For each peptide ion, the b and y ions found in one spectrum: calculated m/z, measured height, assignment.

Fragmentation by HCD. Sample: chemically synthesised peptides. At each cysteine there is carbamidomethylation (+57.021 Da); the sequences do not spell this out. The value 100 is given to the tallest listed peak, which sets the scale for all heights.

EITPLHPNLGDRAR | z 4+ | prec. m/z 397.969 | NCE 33
- 175.119 3 (y1)
- 201.632 4 (y3++)
- 243.134 1 (b2)
- 246.156 2 (y2)
- 287.656 2 (y5++)
- 300.167 8 (y8+++)
- 344.198 4 (y6++)
- 345.853 17 (y9+++)
- 346.192 9 (b6++)
- 383.548 2 (y10+++)
- 401.220 10 (y7++)
- 402.257 4 (y3)
- 415.899 12 (y11+++)
- 441.234 6 (b4)
- 449.746 100 (y8++)
- 518.276 25 (y9++)
- 574.306 1 (y5)
- 574.818 11 (y10++)
- 623.344 3 (y11++)
- 801.433 1 (y7)
- 898.485 3 (y8)

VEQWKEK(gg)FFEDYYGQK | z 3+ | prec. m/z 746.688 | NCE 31
- 147.113 26 (y1)
- 229.118 100 (b2)
- 275.171 9 (y2)
- 332.193 58 (y3)
- 357.177 36 (b3)
- 495.256 42 (y4)
- 525.232 4 (y8++)
- 543.256 10 (b4)
- 658.320 48 (y5)
- 733.359 5 (b10++)
- 773.346 69 (y6)
- 800.394 11 (b6)
- 848.404 59 (y12++)
- 902.389 84 (y7)
- 941.444 68 (y13++)
- 1005.473 31 (y14++)
- 1042.532 6 (b7)
- 1049.457 76 (y8)
- 1069.995 30 (y15++)
- 1196.526 40 (y9)
- 1567.706 9 (y11)

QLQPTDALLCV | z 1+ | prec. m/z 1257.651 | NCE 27
- 242.150 9 (b2)
- 278.117 13 (y2)
- 370.208 28 (b3)
- 391.201 5 (y3)
- 504.285 5 (y4)
- 568.309 4 (b5)
- 575.322 3 (y5)
- 683.336 9 (b6)
- 690.349 3 (y6)
- 754.373 31 (b7)
- 867.457 56 (b8)
- 888.450 100 (y8)
- 980.541 39 (b9)
- 1016.508 14 (y9)
- 1140.572 19 (b10)

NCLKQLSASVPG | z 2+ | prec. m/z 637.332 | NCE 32
- 173.092 100 (y2)
- 272.160 2 (y3)
- 275.081 11 (b2)
- 388.165 8 (b3)
- 422.721 2 (b7++)
- 501.755 1 (b9++)
- 516.260 1 (b4)
- 644.318 6 (b5)
- 757.403 7 (b6)
- 758.404 2 (y8)
- 844.435 3 (b7)
- 915.472 3 (b8)
- 1002.504 3 (b9)
- 1101.572 5 (b10)

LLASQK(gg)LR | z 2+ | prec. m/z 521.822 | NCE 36
- 175.119 10 (y1)
- 227.175 23 (b2)
- 288.203 6 (y2)
- 298.213 3 (b3)
- 373.219 3 (y5++)
- 408.738 2 (y6++)
- 513.303 2 (b5)
- 530.341 11 (y3)
- 658.399 12 (y4)
- 745.432 42 (y5)
- 816.469 100 (y6)
- 929.553 15 (y7)

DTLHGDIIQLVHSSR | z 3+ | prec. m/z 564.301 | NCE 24
- 175.119 3 (y1)
- 217.082 12 (b2)
- 243.625 25 (y4++)
- 262.151 4 (y2)
- 293.159 18 (y5++)
- 349.183 26 (y3)
- 349.701 11 (y6++)
- 376.682 2 (b7++)
- 413.730 15 (y7++)
- 433.224 9 (b8++)
- 467.225 22 (b4)
- 470.272 7 (y8++)
- 486.242 87 (y4)
- 497.254 34 (b9++)
- 524.246 3 (b5)
- 526.814 11 (y9++)
- 553.796 26 (b10++)
- 584.328 5 (y10++)
- 585.310 54 (y5)
- 603.330 5 (b11++)
- 612.838 100 (y11++)
- 639.273 8 (b6)
- 671.859 14 (b12++)
- 681.368 74 (y12++)
- 698.394 38 (y6)
- 715.375 3 (b13++)
- 737.910 15 (y13++)
- 752.357 41 (b7)
- 758.891 1 (b14++)
- 826.453 23 (y7)
- 865.441 27 (b8)
- 939.537 2 (y8)
- 993.500 32 (b9)
- 1106.584 15 (b10)
- 1205.652 9 (b11)

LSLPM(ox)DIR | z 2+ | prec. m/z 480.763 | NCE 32
- 175.119 10 (y1)
- 201.123 29 (b2)
- 275.636 1 (y4++)
- 288.203 61 (y2)
- 324.163 90 (y5++)
- 380.705 16 (y6++)
- 403.230 6 (y3)
- 550.265 9 (y4)
- 647.318 100 (y5)
- 760.402 16 (y6)
- 847.434 26 (y7)

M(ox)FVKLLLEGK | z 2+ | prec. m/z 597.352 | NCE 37
- 147.113 29 (y1)
- 204.134 100 (y2)
- 295.111 45 (b2)
- 333.177 28 (y3)
- 394.180 44 (b3)
- 400.766 5 (y7++)
- 446.261 31 (y4)
- 450.300 4 (y8++)
- 522.274 5 (b4)
- 523.834 6 (y9++)
- 559.345 31 (y5)
- 635.359 14 (b5)
- 672.429 43 (y6)
- 748.443 12 (b6)
- 800.524 52 (y7)
- 861.527 4 (b7)
- 899.592 31 (y8)
- 990.569 3 (b8)
- 1046.661 6 (y9)

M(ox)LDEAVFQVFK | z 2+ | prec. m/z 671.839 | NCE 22
- 147.113 18 (y1)
- 261.127 94 (b2)
- 294.181 47 (y2)
- 376.154 41 (b3)
- 393.250 24 (y3)
- 505.196 35 (b4)
- 521.308 29 (y4)
- 576.233 35 (b5)
- 668.377 94 (y5)
- 675.302 35 (b6)
- 767.445 53 (y6)
- 822.370 12 (b7)
- 838.482 53 (y7)
- 950.429 12 (b8)
- 967.525 41 (y8)
- 1049.497 18 (b9)
- 1082.552 100 (y9)
- 1195.636 6 (y10)

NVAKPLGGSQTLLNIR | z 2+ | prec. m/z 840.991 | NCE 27
- 175.119 2 (y1)
- 214.119 26 (b2)
- 285.156 24 (b3)
- 402.246 2 (y3)
- 413.251 2 (b4)
- 510.303 2 (b5)
- 515.330 1 (y4)
- 623.388 2 (b6)
- 634.870 11 (y12++)
- 698.917 16 (y13++)
- 734.436 12 (y14++)
- 944.552 2 (y8)
- 1001.574 3 (y9)
- 1058.595 9 (y10)
- 1171.679 3 (y11)
- 1268.732 100 (y12)
- 1396.827 5 (y13)
- 1467.864 3 (y14)

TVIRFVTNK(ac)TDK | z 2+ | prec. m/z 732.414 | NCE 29
- 147.113 93 (y1)
- 201.123 38 (b2)
- 262.140 100 (y2)
- 363.187 76 (y3)
- 470.309 30 (b4)
- 533.293 30 (y4)
- 551.324 36 (b9++)
- 617.377 16 (b5)
- 632.356 19 (y10++)
- 647.336 34 (y5)
- 716.445 85 (b6)
- 748.384 46 (y6)
- 817.493 40 (b7)
- 847.452 5 (y7)
- 931.536 47 (b8)
- 994.520 34 (y8)
- 1101.641 53 (b9)
- 1202.689 46 (b10)
- 1263.706 6 (y10)
- 1317.716 84 (b11)

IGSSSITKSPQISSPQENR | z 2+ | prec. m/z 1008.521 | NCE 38
- 171.113 7 (b2)
- 175.119 11 (y1)
- 258.145 6 (b3)
- 289.162 15 (y2)
- 432.209 8 (b5)
- 643.316 17 (y5)
- 730.348 20 (y6)
- 817.380 28 (y7)
- 861.468 11 (b9)
- 930.464 17 (y8)
- 1058.522 7 (y9)
- 1155.575 100 (y10)
- 1242.607 63 (y11)
- 1370.702 20 (y12)
- 1471.750 32 (y13)

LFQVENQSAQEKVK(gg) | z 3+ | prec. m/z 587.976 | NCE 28
- 261.156 100 (y1)
- 360.224 27 (y2)
- 373.214 10 (y5++)
- 389.218 59 (b3)
- 408.732 8 (y6++)
- 452.248 5 (y7++)
- 488.319 33 (y3)
- 516.278 6 (y8++)
- 573.299 16 (y9++)
- 617.362 71 (y4)
- 637.820 14 (y10++)
- 687.355 24 (y11++)
- 731.372 12 (b6)
- 745.420 83 (y5)
- 751.384 37 (y12++)
- 816.457 73 (y6)
- 824.918 20 (y13++)
- 859.431 11 (b7)
- 903.489 56 (y7)
- 946.463 6 (b8)
- 1017.500 2 (b9)
- 1031.548 7 (y8)
- 1145.591 9 (y9)
- 1274.634 10 (y10)
- 1373.702 1 (y11)